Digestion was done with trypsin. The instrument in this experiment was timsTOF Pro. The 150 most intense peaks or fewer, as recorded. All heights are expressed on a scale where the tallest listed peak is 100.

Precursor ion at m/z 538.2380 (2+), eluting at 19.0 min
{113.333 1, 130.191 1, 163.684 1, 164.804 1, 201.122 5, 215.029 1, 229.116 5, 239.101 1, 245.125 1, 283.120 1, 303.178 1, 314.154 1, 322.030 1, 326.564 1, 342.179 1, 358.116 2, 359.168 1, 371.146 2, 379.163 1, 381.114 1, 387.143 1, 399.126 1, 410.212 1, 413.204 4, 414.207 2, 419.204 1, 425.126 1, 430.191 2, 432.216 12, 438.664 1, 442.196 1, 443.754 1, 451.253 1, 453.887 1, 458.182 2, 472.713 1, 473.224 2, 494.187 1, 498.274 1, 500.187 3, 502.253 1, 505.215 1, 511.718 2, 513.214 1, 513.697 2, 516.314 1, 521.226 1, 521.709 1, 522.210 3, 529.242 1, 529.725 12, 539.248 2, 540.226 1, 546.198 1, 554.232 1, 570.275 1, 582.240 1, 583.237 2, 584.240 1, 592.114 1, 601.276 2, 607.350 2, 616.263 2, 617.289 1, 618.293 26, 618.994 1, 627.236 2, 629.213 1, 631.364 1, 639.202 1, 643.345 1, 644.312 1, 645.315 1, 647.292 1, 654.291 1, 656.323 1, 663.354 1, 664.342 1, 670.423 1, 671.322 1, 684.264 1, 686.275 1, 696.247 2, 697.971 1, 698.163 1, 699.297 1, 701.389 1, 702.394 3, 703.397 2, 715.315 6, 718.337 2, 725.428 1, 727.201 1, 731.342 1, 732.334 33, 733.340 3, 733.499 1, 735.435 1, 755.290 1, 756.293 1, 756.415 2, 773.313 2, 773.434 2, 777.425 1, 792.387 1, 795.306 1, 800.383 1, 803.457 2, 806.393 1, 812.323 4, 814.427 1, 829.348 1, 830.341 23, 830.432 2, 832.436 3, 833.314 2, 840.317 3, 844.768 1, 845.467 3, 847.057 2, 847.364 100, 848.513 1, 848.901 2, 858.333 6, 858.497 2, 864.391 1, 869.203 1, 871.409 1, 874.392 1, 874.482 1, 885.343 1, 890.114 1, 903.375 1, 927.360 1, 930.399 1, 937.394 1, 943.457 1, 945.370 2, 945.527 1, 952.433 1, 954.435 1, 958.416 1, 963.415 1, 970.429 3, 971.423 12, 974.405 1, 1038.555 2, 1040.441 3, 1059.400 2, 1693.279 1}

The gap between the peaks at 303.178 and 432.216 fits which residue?
It works out to 129.038, which fits glutamate (E) (residue mass 129.043).

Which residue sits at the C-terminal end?
R, arginine.

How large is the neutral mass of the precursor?
Neutral mass = 2 × (m/z − 1.00728) = 1074.461 Da.

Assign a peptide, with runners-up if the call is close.
DIDNWEQR
Match confidence: 99%

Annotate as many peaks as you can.
y2 = 303.178, y3 = 432.216, y4 = 618.293, y5 = 732.334, y6 = 847.364, b2 = 229.116, b4 = 458.182, b6 = 773.313, y3-H2O = 414.207, y4-NH3 = 601.276, y5-NH3 = 715.315, y6-H2O = 829.348, y6-NH3 = 830.341, b5-NH3 = 627.236, b6-H2O = 755.290, a2 = 201.122, a4 = 430.191, p-H2O++ = 529.242, p-NH3++ = 529.725, y5 isotope = 733.340, b6-H2O isotope = 756.293

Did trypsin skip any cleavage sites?
No, none.

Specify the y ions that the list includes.
y2, y3, y4, y5 and y6.

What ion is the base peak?
mz=847.364; ion=y6; description=the last 6 residues (DNWEQR), charge 1+

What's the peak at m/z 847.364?
Ion y6 is the peak at m/z 847.364: the last 6 residues (DNWEQR), charge 1+.